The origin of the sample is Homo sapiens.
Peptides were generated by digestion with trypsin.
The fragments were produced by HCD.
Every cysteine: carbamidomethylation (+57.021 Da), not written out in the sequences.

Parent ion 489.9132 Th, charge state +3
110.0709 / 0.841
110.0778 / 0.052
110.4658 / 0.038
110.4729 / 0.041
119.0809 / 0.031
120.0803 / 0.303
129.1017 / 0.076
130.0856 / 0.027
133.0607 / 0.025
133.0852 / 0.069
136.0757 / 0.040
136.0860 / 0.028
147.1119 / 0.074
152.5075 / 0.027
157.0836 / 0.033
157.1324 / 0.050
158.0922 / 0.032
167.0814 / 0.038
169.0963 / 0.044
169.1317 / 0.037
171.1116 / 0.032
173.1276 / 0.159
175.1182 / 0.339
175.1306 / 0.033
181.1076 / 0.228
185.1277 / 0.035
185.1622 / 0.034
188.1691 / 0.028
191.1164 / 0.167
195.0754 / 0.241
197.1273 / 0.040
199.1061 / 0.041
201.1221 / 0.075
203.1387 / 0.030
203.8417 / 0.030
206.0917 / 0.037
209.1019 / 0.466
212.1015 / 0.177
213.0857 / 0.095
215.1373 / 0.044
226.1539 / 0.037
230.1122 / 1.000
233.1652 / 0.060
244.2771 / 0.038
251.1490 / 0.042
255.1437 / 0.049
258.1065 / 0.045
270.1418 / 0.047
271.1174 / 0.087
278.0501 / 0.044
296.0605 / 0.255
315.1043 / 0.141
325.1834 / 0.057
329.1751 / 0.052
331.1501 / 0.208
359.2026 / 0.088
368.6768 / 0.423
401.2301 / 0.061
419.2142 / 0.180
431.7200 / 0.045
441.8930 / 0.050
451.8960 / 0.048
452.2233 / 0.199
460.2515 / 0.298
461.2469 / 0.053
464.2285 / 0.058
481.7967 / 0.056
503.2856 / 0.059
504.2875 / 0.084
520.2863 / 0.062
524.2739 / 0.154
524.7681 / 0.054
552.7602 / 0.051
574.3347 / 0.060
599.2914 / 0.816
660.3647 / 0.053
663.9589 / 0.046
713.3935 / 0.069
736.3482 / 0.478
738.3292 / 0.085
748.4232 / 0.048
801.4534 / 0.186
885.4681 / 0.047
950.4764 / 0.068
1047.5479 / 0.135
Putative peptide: NPHAPTIHFNYR selected as M+1
Reliability: 90%
Runners-up: none in contention
Molecular formula: C67H95N21O17 | Monoisotopic mass: 1465.7215 Da | Organism: Homo sapiens | Neutral mass: 1466.718 Da (M+1 peak) | Order not fixed by the main ion series: N1-P2, H3-A4, T6-I7, N10-Y11
Annotation:
110.07: imm. H
120.08: imm. F
136.08: imm. Y
158.09: y1-NH3+
169.10: int AP
171.11: int PT-CO
175.12: y1+
181.11: int HA-CO
195.08: b2-NH3+
197.13: int TI-H2O
199.11: int PT
209.10: int HA
212.10: b2+
215.14: int TI
251.15: int IH
270.14: int APT
331.15: b3-H2O+
368.68: y5++
419.21: y10+++
452.22: y3+
524.27: y8++
599.29: y4+
736.35: y5+
950.48: y7+
1047.55: y8+